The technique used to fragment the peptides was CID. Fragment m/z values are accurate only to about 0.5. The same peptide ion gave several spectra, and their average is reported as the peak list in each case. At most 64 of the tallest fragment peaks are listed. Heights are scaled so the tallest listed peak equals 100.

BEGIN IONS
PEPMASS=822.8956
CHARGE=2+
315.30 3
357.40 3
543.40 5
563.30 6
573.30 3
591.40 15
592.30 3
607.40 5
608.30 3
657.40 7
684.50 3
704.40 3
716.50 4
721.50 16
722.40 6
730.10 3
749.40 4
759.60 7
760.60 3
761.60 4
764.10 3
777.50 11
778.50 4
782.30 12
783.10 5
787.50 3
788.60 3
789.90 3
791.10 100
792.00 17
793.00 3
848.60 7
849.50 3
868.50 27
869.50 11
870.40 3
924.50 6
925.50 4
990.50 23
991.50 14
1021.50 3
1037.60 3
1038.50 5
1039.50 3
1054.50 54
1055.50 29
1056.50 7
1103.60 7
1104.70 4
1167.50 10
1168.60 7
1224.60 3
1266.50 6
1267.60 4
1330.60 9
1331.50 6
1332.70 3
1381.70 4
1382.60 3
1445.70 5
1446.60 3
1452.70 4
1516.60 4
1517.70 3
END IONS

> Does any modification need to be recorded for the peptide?
Yes. Modification list: oxidation on M11.

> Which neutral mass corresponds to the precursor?
With 1.00728 as the proton mass, (m/z − 1.00728) × 2 = 1643.777 Da.

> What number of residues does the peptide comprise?
13 residues.

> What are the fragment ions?
315.30 is b3 | 563.30 is a5 | 573.30 is b5-H2O | 591.40 is b5 | 592.30 is b5 13C | 607.40 is y5 | 704.40 is y6-NH3 | 721.50 is y6 | 722.40 is y6 13C | 777.50 is b6 | 778.50 is b6 13C | 868.50 is y7 | 869.50 is y7 13C | 924.50 is b7 | 925.50 is b7 13C | 1021.50 is b8-NH3 | 1037.60 is y8-NH3 | 1038.50 is b8 | 1039.50 is b8 13C | 1054.50 is y8 | 1055.50 is y8 13C | 1167.50 is y9 | 1168.60 is y9 13C | 1224.60 is b10 | 1330.60 is y10 | 1331.50 is y10 13C | 1445.70 is y11 | 1446.60 is y11 13C | 1452.70 is b12-H2O

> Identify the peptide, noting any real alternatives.
KADYIWFNGEM(+15.99)VR - near certain, 99%

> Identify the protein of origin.
Branched-chain-amino-acid aminotransferase (ilvE, P0AB80), residues 5 to 17.